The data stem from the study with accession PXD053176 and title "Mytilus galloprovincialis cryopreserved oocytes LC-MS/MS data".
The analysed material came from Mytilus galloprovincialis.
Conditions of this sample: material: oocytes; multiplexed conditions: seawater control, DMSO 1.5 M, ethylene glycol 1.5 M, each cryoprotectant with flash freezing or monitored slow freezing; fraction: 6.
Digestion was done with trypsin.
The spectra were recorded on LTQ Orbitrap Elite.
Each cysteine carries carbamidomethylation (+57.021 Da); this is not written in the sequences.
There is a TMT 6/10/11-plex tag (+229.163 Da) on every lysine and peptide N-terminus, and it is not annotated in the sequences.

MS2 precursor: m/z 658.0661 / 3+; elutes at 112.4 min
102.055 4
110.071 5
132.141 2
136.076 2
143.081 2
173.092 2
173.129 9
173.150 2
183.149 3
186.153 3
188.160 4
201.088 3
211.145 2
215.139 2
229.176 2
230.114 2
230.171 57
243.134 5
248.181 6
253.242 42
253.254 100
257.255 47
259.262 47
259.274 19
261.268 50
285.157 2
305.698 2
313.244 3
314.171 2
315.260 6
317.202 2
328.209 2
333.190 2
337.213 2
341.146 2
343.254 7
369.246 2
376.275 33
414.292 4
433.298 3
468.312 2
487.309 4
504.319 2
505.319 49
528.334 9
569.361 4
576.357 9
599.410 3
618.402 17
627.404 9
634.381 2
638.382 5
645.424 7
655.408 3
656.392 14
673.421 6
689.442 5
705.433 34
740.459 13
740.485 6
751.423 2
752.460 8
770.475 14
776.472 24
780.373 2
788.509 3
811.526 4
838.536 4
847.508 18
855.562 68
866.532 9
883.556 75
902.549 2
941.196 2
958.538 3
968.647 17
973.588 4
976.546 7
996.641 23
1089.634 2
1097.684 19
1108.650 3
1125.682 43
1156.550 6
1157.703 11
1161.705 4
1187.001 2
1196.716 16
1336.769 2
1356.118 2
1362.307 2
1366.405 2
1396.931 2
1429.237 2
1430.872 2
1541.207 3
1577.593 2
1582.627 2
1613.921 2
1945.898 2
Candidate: RVTSPLIEAASIEK (99%)
Mods: only the fixed ones; Chemical formula: C82[13C]8H156N20[15N]2O26; Monoisotopic mass: 1971.1770 Da; Matched intensity: 53%; Bond coverage: 10 of 13; Precursor neutral mass: 1971.176 Da; Order not fixed by the main ion series: R1-S4
Marked peaks:
* 376.28 = y1
* 505.32 = y2
* 618.40 = y3
* 705.43 = y4
* 776.47 = y5
* 847.51 = y6
* 976.55 = y7
* 1089.63 = y8
* 673.42 = b4
* 337.21 = b4(2+)
* 770.48 = b5
* 883.56 = b6
* 996.64 = b7
* 1125.68 = b8
* 1196.72 = b9
* 634.38 = b10(2+)
* 487.31 = y2-18
* 958.54 = y7-18
* 468.31 = b2-17
* 569.36 = b3-17
* 655.41 = b4-18
* 656.39 = b4-17
* 328.21 = b4-18(2+)
* 752.46 = b5-18
* 866.53 = b6-17
* 1108.65 = b8-17
* 1336.77 = b11-18
* 645.42 = a4
* 855.56 = a6
* 968.65 = a7
* 1097.68 = a8
* 230.11 = int AAS
* 314.17 = int IEA
* 102.06 = immonium E
* 230.17 = tag ion
Probable second peptide in the scan: LANVIAEK (2+, m/z 658.42): b2 414.29, b3 528.33, y3 576.36, b4 627.40, y4 689.44, b5 740.49, y5 788.51, b6 811.53, y6 902.55, y7 973.59